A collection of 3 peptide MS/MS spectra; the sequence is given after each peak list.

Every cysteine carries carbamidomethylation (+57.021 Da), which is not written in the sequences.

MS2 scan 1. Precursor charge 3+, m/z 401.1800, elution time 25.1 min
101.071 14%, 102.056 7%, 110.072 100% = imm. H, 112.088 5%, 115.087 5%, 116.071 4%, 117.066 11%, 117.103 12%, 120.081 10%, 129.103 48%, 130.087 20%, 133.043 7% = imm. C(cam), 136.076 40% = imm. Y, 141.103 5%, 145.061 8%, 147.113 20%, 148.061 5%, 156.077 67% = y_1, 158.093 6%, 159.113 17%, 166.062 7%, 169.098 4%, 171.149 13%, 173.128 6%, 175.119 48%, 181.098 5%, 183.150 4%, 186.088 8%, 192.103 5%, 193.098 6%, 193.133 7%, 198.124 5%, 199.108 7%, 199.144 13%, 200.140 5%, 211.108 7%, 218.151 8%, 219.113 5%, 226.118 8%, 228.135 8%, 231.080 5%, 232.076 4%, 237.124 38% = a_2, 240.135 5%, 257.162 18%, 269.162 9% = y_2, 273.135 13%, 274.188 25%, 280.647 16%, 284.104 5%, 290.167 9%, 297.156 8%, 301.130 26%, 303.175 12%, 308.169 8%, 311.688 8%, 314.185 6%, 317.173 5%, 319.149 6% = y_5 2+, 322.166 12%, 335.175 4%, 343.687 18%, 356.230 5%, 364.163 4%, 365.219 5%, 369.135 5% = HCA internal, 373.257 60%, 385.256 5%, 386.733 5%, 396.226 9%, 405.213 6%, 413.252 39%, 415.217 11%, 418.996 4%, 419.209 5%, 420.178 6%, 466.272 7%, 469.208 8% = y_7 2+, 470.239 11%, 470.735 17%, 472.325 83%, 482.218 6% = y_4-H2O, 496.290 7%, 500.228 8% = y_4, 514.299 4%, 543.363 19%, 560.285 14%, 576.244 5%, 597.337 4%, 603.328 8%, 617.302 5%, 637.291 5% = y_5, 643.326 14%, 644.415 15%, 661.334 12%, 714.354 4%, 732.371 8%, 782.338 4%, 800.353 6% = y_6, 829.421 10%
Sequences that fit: {"TYHYHCALH": "good"}

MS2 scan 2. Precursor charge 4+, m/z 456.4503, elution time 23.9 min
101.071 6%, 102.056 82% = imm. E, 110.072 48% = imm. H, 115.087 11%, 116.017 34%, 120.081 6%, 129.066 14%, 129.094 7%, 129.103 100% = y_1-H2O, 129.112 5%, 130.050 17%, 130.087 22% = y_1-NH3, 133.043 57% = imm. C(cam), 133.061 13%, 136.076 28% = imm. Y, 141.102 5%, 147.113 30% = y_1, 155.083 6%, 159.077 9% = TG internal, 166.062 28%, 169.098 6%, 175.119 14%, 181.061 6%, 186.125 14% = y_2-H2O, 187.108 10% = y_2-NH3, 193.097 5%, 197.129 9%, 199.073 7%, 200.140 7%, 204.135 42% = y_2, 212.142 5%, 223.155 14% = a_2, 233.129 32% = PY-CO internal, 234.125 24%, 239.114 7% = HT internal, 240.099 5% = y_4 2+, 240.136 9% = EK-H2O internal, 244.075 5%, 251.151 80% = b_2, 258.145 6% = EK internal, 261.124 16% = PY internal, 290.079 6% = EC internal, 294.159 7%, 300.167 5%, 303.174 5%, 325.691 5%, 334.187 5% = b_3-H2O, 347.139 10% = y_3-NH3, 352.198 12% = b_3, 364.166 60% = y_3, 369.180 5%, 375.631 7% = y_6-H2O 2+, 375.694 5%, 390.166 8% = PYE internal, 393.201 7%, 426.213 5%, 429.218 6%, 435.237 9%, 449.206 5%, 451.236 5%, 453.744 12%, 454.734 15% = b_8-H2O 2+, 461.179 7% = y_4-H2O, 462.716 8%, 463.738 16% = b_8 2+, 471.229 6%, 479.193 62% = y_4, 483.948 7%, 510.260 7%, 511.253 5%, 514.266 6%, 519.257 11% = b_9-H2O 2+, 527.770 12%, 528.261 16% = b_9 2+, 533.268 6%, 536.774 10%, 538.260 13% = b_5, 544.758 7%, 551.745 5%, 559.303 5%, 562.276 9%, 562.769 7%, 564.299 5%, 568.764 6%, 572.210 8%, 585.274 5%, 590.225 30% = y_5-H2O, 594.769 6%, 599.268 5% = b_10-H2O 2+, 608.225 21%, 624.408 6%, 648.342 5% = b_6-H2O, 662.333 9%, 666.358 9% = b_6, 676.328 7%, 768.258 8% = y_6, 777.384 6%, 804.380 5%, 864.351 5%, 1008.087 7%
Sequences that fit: {"IHTGEKPYECEDCGK": "firm"}

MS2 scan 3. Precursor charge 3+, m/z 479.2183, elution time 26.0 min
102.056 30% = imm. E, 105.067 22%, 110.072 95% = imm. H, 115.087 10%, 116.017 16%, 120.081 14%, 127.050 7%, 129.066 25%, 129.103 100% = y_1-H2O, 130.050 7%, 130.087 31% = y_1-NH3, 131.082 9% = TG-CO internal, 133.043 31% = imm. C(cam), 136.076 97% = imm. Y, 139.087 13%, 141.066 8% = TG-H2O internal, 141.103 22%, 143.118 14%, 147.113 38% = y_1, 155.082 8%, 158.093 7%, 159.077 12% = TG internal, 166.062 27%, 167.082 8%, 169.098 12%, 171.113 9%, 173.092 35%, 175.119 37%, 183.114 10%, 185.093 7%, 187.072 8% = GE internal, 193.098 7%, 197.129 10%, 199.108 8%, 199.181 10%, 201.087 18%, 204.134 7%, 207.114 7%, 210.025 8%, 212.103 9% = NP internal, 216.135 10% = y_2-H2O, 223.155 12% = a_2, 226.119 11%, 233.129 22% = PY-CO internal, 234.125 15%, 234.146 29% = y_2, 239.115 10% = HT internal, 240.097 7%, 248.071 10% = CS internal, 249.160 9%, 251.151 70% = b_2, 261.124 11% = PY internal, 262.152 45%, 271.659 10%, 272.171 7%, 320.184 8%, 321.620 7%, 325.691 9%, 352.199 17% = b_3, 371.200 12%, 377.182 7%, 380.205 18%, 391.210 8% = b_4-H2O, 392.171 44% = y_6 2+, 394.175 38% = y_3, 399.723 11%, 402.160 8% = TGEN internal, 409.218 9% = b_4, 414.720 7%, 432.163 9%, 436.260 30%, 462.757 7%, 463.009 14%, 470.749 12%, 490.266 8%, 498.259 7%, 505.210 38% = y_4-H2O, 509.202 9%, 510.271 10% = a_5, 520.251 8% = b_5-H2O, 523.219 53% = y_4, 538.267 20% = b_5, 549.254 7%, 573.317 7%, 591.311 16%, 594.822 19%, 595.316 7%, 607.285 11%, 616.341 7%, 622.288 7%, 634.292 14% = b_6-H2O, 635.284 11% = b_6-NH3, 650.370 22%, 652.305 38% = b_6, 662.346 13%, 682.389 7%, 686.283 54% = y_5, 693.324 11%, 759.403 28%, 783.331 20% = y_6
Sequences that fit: {"IHTGENPYECSK at M+1": "firm"}

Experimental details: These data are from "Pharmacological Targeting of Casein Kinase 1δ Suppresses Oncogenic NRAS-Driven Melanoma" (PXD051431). Organism: Homo sapiens. FLAG-S tandem affinity purification (anti-FLAG gel, 3xFLAG elution, S-protein agarose), on-bead reduction, alkylation, trypsin digestion, C18 desalting; EASY-nLC 1200 with Orbitrap mass spectrometer, MaxQuant search against human UniProt. Peptides were produced with trypsin as the protease. The mass spectrometer used was Q Exactive, with HCD as the fragmentation method.